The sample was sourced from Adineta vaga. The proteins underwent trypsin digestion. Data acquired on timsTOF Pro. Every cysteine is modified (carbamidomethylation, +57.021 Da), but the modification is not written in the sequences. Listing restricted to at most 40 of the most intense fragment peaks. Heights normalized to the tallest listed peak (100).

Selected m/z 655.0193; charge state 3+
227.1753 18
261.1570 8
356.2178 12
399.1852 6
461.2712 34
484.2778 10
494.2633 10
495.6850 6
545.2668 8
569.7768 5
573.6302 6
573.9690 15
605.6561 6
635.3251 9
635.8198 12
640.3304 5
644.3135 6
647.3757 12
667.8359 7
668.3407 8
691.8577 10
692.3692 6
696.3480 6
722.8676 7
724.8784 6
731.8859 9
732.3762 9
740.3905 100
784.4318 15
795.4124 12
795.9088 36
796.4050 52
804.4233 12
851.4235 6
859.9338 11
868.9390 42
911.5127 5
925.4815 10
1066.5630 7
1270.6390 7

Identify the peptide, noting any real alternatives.
LLEQPIGQHYHSVSINK (confident, 99%)

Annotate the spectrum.
227.1753 = b2 | 261.1570 = y2 | 356.2178 = b3 | 461.2712 = y4 | 484.2778 = b4 | 635.3251 = y11²⁺ | 647.3757 = y6 | 691.8577 = y12²⁺ | 696.3480 = int(PIGQHY) | 731.8859 = y13-NH3²⁺ | 740.3905 = y13²⁺ | 784.4318 = y7 | 795.4124 = b14²⁺ | 795.9088 = y14-NH3²⁺ | 796.4050 = y14-NH3²⁺ iso1 | 804.4233 = y14²⁺ | 859.9338 = y15-H2O²⁺ | 868.9390 = y15²⁺ | 925.4815 = y16²⁺

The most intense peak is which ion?
mz=740.3905; ion=y13²⁺; description=the last 13 residues (PIGQHYHSVSINK), charge 2+

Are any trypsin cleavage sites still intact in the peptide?
Missed cleavages: none.